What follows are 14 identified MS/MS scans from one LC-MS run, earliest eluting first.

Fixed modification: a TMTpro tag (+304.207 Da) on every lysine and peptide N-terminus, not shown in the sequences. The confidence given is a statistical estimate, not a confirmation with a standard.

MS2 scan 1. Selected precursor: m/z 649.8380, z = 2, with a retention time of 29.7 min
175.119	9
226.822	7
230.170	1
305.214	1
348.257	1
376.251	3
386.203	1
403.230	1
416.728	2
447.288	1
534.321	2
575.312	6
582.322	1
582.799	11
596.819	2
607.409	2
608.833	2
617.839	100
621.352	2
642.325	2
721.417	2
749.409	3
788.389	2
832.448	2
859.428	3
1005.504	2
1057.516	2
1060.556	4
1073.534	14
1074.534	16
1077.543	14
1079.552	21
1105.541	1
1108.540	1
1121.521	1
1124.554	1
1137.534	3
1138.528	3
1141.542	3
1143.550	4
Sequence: AASSQM(ox)LDR
Confidence in the match: 0.90
Theoretical neutral mass: 1297.6621 Da
Intensity explained: 54%
Peak annotations:
- 175.119: y1
- 305.214: cleaved tag
- 348.257: a1
- 376.251: b1
- 386.203: y3-NH3
- 403.230: y3
- 447.288: b2
- 534.321: b3
- 617.839: prec-CH4SO²⁺
- 621.352: b4
- 721.417: a5
- 749.409: b5
- 788.389: y7-CH4SO
- 832.448: b6-CH4SO
- 859.428: y8-CH4SO
- 1060.556: b8-CH4SO
- 1124.554: b8

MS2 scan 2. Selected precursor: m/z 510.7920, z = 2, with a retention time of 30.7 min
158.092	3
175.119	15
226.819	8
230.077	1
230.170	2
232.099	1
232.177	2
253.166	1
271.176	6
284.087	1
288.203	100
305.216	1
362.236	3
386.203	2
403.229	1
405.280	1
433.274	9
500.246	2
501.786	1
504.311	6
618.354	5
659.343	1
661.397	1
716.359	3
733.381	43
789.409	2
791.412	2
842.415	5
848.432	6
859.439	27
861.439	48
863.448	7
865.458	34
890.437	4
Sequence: GAANDLR
Confidence in the match: 0.99
Theoretical neutral mass: 1019.5684 Da
Intensity explained: 58%
Peak annotations:
- 158.092: y1-NH3
- 175.119: y1
- 230.077: int. ND
- 271.176: y2-NH3
- 288.203: y2
- 305.216: cleaved tag
- 362.236: b1
- 386.203: y3-NH3
- 403.229: y3
- 405.280: a2
- 433.274: b2
- 500.246: y4-NH3
- 501.786: prec-H2O²⁺
- 504.311: b3
- 618.354: b4
- 659.343: y6
- 716.359: b5-NH3
- 733.381: b5

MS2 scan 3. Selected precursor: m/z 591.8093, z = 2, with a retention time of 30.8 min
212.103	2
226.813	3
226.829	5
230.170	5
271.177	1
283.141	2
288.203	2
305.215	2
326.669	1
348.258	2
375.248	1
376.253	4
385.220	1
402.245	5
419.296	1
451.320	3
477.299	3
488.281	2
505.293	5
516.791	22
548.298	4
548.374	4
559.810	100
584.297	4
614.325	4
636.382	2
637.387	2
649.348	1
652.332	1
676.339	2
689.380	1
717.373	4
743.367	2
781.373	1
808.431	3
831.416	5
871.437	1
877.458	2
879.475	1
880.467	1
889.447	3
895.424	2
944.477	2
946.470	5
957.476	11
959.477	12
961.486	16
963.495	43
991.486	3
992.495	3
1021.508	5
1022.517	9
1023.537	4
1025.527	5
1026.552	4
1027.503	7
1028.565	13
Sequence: AEM(ox)ENLR
Confidence in the match: 0.90
Theoretical neutral mass: 1181.6035 Da
Intensity explained: 41%
Peak annotations:
- 271.177: y2-NH3
- 288.203: y2
- 305.215: cleaved tag
- 348.258: a1
- 376.253: b1
- 385.220: y3-NH3
- 402.245: y3
- 477.299: a2
- 505.293: b2
- 559.810: prec-CH4SO²⁺
- 614.325: y5-CH4SO
- 652.332: b3
- 717.373: b4-CH4SO
- 743.367: y6-CH4SO
- 781.373: b4
- 831.416: b5-CH4SO
- 895.424: b5
- 991.486: b6-NH3
- 992.495: b6-NH3 M+1

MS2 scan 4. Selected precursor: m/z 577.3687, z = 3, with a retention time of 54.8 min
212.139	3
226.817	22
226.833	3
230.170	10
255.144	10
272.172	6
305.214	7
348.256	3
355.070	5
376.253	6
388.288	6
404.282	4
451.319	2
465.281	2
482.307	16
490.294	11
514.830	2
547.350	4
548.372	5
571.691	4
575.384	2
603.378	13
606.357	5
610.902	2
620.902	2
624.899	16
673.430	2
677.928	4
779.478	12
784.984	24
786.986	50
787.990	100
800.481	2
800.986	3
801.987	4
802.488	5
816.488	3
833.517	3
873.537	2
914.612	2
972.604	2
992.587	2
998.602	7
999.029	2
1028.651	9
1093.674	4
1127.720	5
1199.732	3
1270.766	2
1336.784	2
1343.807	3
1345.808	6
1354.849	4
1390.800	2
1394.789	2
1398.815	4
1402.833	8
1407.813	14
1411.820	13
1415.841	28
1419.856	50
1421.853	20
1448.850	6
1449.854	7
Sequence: ANLVNKPLPR
Confidence in the match: 0.99
Theoretical neutral mass: 1729.0860 Da
Intensity explained: 22%
Peak annotations:
- 255.144: y2-NH3
- 272.172: y2
- 305.214: cleaved tag
- 348.256: a1
- 376.253: b1
- 465.281: y4-NH3
- 482.307: y4
- 490.294: b2
- 514.830: y6²⁺
- 571.691: prec-NH3³⁺
- 575.384: a3
- 603.378: b3
- 620.902: y8²⁺
- 624.899: b6²⁺
- 673.430: b7²⁺
- 677.928: y9²⁺
- 816.488: b5
- 914.612: y5
- 1028.651: y6
- 1127.720: y7
- 1354.849: y9

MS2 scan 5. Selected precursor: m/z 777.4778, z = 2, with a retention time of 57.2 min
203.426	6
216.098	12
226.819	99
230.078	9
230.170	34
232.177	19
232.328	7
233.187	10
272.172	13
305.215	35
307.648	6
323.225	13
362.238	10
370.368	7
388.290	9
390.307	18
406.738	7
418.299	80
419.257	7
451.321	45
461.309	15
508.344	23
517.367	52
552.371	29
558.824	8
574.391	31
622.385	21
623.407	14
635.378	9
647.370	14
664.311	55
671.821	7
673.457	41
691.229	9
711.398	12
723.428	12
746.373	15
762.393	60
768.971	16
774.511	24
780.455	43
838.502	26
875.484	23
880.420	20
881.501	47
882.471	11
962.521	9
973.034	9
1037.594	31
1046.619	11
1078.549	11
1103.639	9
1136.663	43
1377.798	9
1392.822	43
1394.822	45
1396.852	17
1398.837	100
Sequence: LVGVTGTNGK
Confidence in the match: 0.99
Theoretical neutral mass: 1552.9434 Da
Intensity explained: 41%
Peak annotations:
- 305.215: cleaved tag
- 390.307: a1
- 418.299: b1
- 451.321: y1
- 508.344: y2
- 517.367: b2
- 574.391: b3
- 622.385: y3
- 673.457: b4
- 723.428: y4
- 768.971: prec-NH3²⁺
- 774.511: b5
- 780.455: y5
- 881.501: y6
- 1037.594: y8
- 1046.619: b8
- 1103.639: b9
- 1136.663: y9

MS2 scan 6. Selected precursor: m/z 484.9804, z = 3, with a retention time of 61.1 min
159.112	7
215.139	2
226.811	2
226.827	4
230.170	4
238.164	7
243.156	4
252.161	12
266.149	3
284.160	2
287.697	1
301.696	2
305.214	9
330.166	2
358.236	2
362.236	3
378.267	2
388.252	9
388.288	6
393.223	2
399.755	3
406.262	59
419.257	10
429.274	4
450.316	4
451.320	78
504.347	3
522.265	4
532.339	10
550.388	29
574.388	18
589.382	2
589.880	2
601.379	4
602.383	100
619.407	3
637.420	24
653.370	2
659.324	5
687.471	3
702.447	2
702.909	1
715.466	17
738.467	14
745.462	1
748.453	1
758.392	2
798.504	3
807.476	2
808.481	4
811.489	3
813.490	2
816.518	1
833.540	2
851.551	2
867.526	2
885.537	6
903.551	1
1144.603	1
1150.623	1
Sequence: TPVLTSVK
Confidence in the match: 0.99
Theoretical neutral mass: 1451.9209 Da
Intensity explained: 72%
Peak annotations:
- 215.139: int. LT
- 305.214: cleaved tag
- 378.267: a1
- 406.262: b1
- 451.320: y1
- 550.388: y2
- 574.388: a3
- 602.383: b3
- 619.407: y3-H2O
- 637.420: y3
- 687.471: a4
- 715.466: b4
- 738.467: y4
- 798.504: b5-H2O
- 816.518: b5
- 833.540: y5-H2O
- 851.551: y5
- 885.537: b6-H2O
- 903.551: b6

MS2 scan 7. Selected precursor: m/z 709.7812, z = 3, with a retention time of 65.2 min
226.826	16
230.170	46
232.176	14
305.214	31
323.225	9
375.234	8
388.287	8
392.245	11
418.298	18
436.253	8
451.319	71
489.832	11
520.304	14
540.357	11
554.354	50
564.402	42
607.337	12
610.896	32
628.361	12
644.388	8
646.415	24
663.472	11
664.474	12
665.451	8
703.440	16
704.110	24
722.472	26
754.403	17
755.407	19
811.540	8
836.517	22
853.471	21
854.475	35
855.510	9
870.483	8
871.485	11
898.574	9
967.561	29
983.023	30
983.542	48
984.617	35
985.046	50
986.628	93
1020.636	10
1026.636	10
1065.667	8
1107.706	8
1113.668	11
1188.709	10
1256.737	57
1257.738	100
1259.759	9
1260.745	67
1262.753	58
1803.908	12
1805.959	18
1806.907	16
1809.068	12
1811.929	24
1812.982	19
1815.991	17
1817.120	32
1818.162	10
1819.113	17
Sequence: LKQELANGTLK
Confidence in the match: 0.99
Theoretical neutral mass: 2126.3245 Da
Intensity explained: 26%
Peak annotations:
- 305.214: cleaved tag
- 418.298: b1
- 451.319: y1
- 489.832: b3²⁺
- 554.354: b4²⁺
- 564.402: y2
- 610.896: b5²⁺
- 646.415: b6²⁺
- 665.451: y3
- 703.440: b7²⁺
- 704.110: prec-NH3³⁺
- 722.472: y4
- 836.517: y5
- 1020.636: y7
- 1107.706: b4
Probably co-isolated: SGASFVLK (2+, m/z 708.94): b3 520.304, b4 607.337, y3 663.472, b5 754.403, b6 853.471

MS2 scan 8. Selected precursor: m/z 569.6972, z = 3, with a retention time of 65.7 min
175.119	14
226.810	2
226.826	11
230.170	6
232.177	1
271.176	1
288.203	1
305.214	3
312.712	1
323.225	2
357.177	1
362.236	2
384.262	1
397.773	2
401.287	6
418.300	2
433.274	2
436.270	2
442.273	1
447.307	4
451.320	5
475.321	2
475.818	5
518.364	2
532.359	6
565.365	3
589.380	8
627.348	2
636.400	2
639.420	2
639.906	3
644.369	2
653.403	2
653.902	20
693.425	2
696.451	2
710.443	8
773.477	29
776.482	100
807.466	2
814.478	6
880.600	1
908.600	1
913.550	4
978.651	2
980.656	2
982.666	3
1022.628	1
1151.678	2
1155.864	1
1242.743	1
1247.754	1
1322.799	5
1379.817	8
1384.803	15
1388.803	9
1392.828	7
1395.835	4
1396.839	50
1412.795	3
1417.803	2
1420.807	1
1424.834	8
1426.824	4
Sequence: GKVGINELLR
Confidence in the match: 0.99
Theoretical neutral mass: 1706.0700 Da
Intensity explained: 23%
Peak annotations:
- 175.119: y1
- 271.176: y2-NH3
- 288.203: y2
- 305.214: cleaved tag
- 357.177: int. INE
- 362.236: b1
- 384.262: y3-NH3
- 397.773: b2²⁺
- 401.287: y3
- 447.307: b3²⁺
- 475.818: b4²⁺
- 532.359: b5²⁺
- 589.380: b6²⁺
- 627.348: y5-NH3
- 644.369: y5
- 653.902: b7²⁺
- 710.443: b8²⁺
- 814.478: y7
- 913.550: y8

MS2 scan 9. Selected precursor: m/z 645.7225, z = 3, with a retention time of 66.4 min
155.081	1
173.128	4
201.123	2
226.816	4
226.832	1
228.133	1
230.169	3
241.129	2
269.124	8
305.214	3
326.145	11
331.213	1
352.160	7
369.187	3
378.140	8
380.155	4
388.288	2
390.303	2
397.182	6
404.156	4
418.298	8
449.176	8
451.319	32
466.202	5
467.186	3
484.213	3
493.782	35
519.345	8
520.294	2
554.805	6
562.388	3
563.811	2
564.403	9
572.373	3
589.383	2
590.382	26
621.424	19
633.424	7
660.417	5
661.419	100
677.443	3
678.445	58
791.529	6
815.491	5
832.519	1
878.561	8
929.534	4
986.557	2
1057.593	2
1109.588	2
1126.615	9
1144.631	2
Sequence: LTAAPGNGASIGGLK
Confidence in the match: 0.99
Theoretical neutral mass: 1934.1446 Da
Intensity explained: 76%
Peak annotations:
- 155.081: int. PG
- 173.128: int. SI-CO
- 201.123: int. SI
- 228.133: int. IGG
- 269.124: int. PGN
- 305.214: cleaved tag
- 326.145: int. PGNG
- 331.213: y4-NH3²⁺
- 390.303: a1
- 397.182: int. PGNGA
- 418.298: b1
- 451.319: y1
- 484.213: int. PGNGAS
- 519.345: b2
- 562.388: a3
- 564.403: y2
- 572.373: b3-H2O
- 590.382: b3
- 621.424: y3
- 633.424: a4
- 661.419: b4
- 678.445: y4
- 791.529: y5
- 815.491: b6
- 878.561: y6
- 929.534: b7
- 986.557: b8
- 1057.593: b9
- 1126.615: b10-H2O
- 1144.631: b10

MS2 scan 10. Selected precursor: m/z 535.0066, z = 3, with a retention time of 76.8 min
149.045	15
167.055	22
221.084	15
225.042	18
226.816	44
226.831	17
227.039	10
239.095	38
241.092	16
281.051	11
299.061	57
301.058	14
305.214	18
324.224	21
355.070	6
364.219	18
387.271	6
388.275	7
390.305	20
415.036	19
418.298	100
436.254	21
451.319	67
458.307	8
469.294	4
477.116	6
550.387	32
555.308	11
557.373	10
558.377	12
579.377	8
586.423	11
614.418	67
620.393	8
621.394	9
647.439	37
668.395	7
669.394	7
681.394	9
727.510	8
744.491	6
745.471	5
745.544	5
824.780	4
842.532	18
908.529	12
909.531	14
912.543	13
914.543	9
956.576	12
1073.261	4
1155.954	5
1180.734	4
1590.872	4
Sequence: LPVLDNPVK
Confidence in the match: 0.99
Theoretical neutral mass: 1602.0002 Da
Intensity explained: 43%
Peak annotations:
- 305.214: cleaved tag
- 324.224: y3²⁺
- 390.305: a1
- 418.298: b1
- 451.319: y1
- 550.387: y2
- 586.423: a3
- 614.418: b3
- 647.439: y3
- 727.510: b4
- 842.532: b5
- 956.576: b6

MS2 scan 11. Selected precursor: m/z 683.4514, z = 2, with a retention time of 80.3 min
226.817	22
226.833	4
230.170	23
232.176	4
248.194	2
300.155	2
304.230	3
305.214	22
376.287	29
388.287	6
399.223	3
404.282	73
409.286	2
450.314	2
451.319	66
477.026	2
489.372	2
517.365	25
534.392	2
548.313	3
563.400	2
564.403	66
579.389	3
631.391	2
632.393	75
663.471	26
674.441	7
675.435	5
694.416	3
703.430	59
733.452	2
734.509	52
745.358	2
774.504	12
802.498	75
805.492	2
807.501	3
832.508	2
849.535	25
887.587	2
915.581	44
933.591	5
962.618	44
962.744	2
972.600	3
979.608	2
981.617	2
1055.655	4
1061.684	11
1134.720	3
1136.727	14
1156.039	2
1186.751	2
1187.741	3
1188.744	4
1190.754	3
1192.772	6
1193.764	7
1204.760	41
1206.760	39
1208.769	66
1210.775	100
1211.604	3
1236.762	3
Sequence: VLDAVLK
Confidence in the match: 0.99
Theoretical neutral mass: 1364.8888 Da
Intensity explained: 63%
Peak annotations:
- 300.155: int. LDA
- 305.214: cleaved tag
- 376.287: a1
- 399.223: int. LDAV
- 404.282: b1
- 451.319: y1
- 489.372: a2
- 517.365: b2
- 564.403: y2
- 632.393: b3
- 663.471: y3
- 674.441: prec-H2O²⁺
- 675.435: a4
- 703.430: b4
- 734.509: y4
- 774.504: a5
- 802.498: b5
- 832.508: y5-NH3
- 849.535: y5
- 887.587: a6
- 915.581: b6
- 962.618: y6

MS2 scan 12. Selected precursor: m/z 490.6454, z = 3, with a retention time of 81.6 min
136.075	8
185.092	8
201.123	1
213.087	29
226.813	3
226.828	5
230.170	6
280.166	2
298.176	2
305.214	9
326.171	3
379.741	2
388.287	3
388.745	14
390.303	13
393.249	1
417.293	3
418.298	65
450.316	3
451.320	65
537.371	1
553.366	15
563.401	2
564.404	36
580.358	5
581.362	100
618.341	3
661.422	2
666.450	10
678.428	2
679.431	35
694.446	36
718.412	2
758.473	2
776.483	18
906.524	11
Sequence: LYLPDIK
Confidence in the match: 0.99
Theoretical neutral mass: 1468.9150 Da
Intensity explained: 91%
Peak annotations:
- 136.075: immonium Y
- 185.092: int. PD-CO
- 213.087: int. PD
- 305.214: cleaved tag
- 326.171: int. LPD
- 379.741: y4-H2O²⁺
- 388.745: y4²⁺
- 390.303: a1
- 418.298: b1
- 451.320: y1
- 553.366: a2
- 564.404: y2
- 581.362: b2
- 661.422: y3-H2O
- 666.450: a3
- 679.431: y3
- 694.446: b3
- 758.473: y4-H2O
- 776.483: y4
- 906.524: b5

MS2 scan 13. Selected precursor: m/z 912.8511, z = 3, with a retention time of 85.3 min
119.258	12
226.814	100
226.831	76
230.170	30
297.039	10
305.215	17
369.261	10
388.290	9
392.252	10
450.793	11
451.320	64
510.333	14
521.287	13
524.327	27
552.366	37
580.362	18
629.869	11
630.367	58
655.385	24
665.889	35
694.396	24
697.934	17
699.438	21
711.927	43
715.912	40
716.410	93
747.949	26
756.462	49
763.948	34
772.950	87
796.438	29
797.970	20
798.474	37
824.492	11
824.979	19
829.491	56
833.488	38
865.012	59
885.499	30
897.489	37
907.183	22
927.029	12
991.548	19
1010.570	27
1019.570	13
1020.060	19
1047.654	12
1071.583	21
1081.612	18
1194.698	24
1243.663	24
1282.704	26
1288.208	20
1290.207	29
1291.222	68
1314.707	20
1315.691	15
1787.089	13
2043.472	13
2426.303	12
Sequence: SELNEKLATAWEGFTK
Confidence in the match: 0.99
Theoretical neutral mass: 2735.5316 Da
Intensity explained: 31%
Peak annotations:
- 305.215: cleaved tag
- 392.252: b1
- 451.320: y1
- 521.287: b2
- 552.366: y2
- 655.385: b6²⁺
- 699.438: y3
- 711.927: b7²⁺
- 756.462: y4
- 797.970: b9²⁺
- 798.474: b9²⁺ M+1
- 824.492: b10-H2O²⁺
- 824.979: b10-NH3²⁺
- 833.488: b10²⁺
- 885.499: y5
- 907.183: prec-NH3³⁺
- 1010.570: b13-H2O²⁺
- 1019.570: b13²⁺
- 1071.583: y6
- 1243.663: y8
- 1314.707: y9

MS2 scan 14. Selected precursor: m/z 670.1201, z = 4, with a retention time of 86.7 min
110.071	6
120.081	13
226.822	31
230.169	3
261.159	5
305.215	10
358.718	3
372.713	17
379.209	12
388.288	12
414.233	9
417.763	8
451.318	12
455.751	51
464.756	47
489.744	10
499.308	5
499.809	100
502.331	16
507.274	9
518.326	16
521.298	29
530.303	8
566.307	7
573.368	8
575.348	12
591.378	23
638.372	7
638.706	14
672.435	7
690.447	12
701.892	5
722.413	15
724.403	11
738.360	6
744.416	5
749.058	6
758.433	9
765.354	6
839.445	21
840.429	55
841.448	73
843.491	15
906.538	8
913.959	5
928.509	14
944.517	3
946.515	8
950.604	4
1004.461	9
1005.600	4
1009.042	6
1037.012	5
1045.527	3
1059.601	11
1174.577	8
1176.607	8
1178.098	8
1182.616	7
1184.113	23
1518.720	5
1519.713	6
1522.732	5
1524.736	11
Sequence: SDEEGRALLAAFDFPFRK
Confidence in the match: 0.90
Theoretical neutral mass: 2676.4521 Da
Intensity explained: 30%
Peak annotations:
- 120.081: immonium F
- 305.215: cleaved tag
- 417.763: y4-NH3²⁺
- 451.318: y1
- 489.744: b6²⁺
- 499.809: y5²⁺
- 507.274: b2
- 638.372: y14³⁺
- 638.706: y14³⁺ M+1
- 701.892: y9²⁺
- 724.403: y16³⁺
- 758.433: y10²⁺
- 765.354: b4
- 840.429: b13²⁺
- 913.959: b14²⁺

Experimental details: The proteins underwent trypsin digestion. The spectra were recorded on Orbitrap Fusion Lumos.